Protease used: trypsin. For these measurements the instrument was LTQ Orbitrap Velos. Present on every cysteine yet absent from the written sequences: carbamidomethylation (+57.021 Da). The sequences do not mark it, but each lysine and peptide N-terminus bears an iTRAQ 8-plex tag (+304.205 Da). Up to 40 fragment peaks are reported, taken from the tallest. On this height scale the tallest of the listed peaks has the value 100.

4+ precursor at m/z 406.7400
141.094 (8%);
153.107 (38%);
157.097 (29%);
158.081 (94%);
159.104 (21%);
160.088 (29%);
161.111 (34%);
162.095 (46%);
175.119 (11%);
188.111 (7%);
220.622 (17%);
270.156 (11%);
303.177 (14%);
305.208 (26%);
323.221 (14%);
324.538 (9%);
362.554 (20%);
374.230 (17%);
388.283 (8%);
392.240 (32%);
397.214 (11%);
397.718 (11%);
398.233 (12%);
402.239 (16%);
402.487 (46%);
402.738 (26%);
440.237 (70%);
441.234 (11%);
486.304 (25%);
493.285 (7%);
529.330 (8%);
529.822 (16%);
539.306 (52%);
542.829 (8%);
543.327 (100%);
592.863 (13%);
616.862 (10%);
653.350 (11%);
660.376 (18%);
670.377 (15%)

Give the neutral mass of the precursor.
1622.931 Da [(m/z − 1.00728) × 4].

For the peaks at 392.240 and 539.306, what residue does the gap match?
The distance between the peaks is 147.066, which fits the residue mass of phenylalanine (F), 147.068.

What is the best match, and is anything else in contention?
SFNKVHQR (90%)

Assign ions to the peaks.
y1 175.119, y2 303.177, y3 440.237, y3++ 220.622, y4++ 270.156, y5++ 486.304, y5+++ 324.538, y6+++ 362.554, y7++ 616.862, b1 392.240, b2 539.306, b3 653.350, b4++ 543.327, b5++ 592.863, parent-H2O++++ 402.239, parent-NH3++++ 402.487, parent-NH3++++ isotope 402.738

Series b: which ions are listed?
b1, b2, b3, b4 and b5.

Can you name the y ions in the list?
y1, y2, y3, y4, y5, y6 and y7.

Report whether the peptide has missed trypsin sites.
The number of missed sites is 1: after K4.

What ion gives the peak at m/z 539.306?
The annotation at m/z 539.306 is b2, which stands for the first 2 residues (SF), charge 1+.